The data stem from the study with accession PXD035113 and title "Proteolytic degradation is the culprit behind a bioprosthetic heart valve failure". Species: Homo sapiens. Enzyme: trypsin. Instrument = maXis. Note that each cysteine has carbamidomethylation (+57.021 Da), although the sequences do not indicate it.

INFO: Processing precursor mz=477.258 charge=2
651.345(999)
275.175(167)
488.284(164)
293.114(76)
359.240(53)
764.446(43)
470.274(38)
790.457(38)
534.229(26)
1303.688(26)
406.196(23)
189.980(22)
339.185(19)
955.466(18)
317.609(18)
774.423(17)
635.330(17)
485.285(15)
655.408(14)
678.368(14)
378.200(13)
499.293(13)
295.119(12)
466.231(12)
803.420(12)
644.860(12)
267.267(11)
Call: unassigned
Precursor neutral mass: 952.501 Da